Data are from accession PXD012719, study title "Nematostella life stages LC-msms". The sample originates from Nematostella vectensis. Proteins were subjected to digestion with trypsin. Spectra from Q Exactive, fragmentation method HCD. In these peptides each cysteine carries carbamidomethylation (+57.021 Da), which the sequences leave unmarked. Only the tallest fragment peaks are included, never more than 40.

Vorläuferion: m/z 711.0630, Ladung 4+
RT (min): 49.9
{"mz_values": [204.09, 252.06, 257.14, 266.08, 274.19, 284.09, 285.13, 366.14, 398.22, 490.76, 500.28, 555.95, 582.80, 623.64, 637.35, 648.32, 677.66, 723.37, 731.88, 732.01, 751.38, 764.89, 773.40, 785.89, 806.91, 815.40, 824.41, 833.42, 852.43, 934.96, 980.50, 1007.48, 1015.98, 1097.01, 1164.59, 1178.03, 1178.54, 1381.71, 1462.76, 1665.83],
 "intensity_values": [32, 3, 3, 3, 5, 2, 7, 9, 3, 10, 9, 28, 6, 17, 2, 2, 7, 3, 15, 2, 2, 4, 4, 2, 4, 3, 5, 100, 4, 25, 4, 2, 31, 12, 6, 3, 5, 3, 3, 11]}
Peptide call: HFIN(HexNAc2Hex6)VTNHPEVR (prob. 90%)
Formula: C117H185N23O58 | Precursor error: -0.2 ppm | Protein's organism: Nematostella vectensis | Stretches of unproven order: H1-F2, N4-V5, P9-E10, V11-R12
Peak annotations: 204.09 HexNAc oxonium, 257.14 a2, 274.19 y2, 285.13 b2, 366.14 HexHexNAc oxonium, 398.22 b3, 500.28 y4, 555.95 Y1+++, 623.64 Y2+++, 637.35 y5, 677.66 Y3+++, 731.88 Y0++, 751.38 y6, 833.42 Y1++, 852.43 y7, 934.96 Y2++, 1015.98 Y3++, 1097.01 Y4++, 1178.03 Y5++, 1178.54 Y5++ 13C, 1462.76 Y0, 1665.83 Y1